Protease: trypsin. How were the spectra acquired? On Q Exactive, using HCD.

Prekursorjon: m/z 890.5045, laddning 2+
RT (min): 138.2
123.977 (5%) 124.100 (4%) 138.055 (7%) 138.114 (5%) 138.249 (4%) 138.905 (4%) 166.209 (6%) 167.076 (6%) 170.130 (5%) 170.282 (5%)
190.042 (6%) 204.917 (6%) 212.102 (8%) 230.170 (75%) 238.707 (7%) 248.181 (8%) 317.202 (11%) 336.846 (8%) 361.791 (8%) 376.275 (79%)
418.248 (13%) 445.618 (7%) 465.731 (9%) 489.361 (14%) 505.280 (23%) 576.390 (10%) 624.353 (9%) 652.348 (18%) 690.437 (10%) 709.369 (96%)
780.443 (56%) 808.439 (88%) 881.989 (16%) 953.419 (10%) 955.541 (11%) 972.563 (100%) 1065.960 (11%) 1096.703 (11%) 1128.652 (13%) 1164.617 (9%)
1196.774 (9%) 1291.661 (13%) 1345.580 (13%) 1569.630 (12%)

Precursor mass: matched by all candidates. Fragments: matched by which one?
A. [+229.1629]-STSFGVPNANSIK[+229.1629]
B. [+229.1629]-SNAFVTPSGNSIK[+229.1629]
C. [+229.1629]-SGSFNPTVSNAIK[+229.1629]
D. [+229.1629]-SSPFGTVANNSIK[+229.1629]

A ([+229.1629]-STSFGVPNANSIK[+229.1629]).

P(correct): 99%
Peak identities:
212.102 → internal PN
230.170 → cleaved tag
317.202 → b(1)
376.275 → y(1)
418.248 → b(2)
489.361 → y(2)
505.280 → b(3)
576.390 → y(3)
624.353 → a(4)
652.348 → b(4)
690.437 → y(4)
709.369 → b(5)
780.443 → a(6)
808.439 → b(6)
881.989 → prec-NH3++
955.541 → y(7)-NH3
972.563 → y(7)
1128.652 → y(9)